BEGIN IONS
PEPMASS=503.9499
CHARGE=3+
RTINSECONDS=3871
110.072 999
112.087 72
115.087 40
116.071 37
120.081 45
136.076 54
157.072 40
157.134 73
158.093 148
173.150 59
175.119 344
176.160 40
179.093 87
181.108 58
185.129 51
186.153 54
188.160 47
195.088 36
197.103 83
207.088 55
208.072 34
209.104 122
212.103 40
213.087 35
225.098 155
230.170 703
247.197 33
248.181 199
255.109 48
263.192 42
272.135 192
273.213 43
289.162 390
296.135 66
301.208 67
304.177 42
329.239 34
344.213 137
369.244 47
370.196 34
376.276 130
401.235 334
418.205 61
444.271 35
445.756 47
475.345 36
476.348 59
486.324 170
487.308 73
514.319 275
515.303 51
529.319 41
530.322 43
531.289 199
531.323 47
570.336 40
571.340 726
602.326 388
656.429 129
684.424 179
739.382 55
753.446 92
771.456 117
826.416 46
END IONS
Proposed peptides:
1) [TMT6plex]-NGLGISHALENR (almost certain)
Modified residues: a TMT 6/10/11-plex tag on the N-terminus; Molecular formula: C61[13C]4H109N20[15N]O20; Monoisotopic mass: 1508.8262 Da; Share of listed intensity explained: 79%; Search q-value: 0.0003; Residues whose order the peaks leave open: none
Marked peaks: 110.072 (immonium H), 112.087 (immonium R-NH3), 157.134 (int(AL-CO)), 158.093 (y1-NH3), 175.119 (y1), 181.108 (int(HA-CO)), 185.129 (int(AL)), 197.103 (int(SH-CO)), 207.088 (int(SH-H2O)), 209.104 (int(HA)), 225.098 (int(SH)), 230.170 (intact tag), 272.135 (y2-NH3), 289.162 (y2), 296.135 (int(SHA)), 344.213 (b1), 370.196 (y6++), 401.235 (b2), 418.205 (y3), 445.756 (b7-H2O++), 486.324 (a3), 514.319 (b3), 531.289 (y4), 571.340 (b4), 602.326 (y5), 656.429 (a5), 684.424 (b5), 739.382 (y6), 753.446 (b6-H2O), 771.456 (b6), 826.416 (y7)

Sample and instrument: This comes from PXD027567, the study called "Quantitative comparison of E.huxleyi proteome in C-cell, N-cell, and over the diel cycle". This one is from Emiliania huxleyi. Quantitative TMT proteomics of whole-cell Emiliania huxleyi proteome over a 24 hour light/dark cycle, and comparing calcifying C-cells with non-calcifying N-cells. The design samples time points across the diel cycle. Proteolytic enzyme: trypsin. Instrument used: Q Exactive HF. Fragmentation used: HCD.